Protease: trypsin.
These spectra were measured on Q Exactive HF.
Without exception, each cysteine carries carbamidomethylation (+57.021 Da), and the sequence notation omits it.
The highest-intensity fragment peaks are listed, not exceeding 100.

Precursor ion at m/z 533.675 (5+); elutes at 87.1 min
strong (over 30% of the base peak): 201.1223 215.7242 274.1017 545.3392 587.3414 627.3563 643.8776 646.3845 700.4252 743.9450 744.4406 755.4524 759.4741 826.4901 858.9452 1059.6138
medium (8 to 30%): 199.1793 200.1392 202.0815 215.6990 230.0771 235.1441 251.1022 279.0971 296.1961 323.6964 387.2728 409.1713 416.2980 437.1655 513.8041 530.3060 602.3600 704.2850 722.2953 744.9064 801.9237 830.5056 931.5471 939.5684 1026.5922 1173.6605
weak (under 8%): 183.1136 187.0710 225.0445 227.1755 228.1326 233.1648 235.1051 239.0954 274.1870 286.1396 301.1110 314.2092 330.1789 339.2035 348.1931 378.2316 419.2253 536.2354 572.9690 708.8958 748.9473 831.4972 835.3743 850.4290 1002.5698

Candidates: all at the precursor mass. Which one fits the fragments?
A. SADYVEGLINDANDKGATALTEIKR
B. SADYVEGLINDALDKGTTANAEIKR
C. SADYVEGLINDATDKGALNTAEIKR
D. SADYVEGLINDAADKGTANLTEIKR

A, SADYVEGLINDANDKGATALTEIKR. Matched b and y ions by option: 18 for A, 11 for B, 12 for C and 14 for D.

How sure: high
Marked peaks: 646.3845 = y5; 1059.6138 = y10; 274.1017 = b3; 759.4741 = y6; 858.9452 = y16(2+); 545.3392 = y4; 931.5471 = y8; 830.5056 = y7; 801.9237 = y15(2+); 409.1713 = a4; 722.2953 = b7; 323.6964 = y5(2+); 416.2980 = y3; 437.1655 = b4; 704.2850 = b7-H2O; 530.3060 = y10(2+); 200.1392 = y3-NH3(2+); 572.9690 = y16(3+); 536.2354 = b5; 301.1110 = internal NDA; 708.8958 = y13(2+); 835.3743 = b8; 850.4290 = y16-NH3(2+); 286.1396 = internal VEG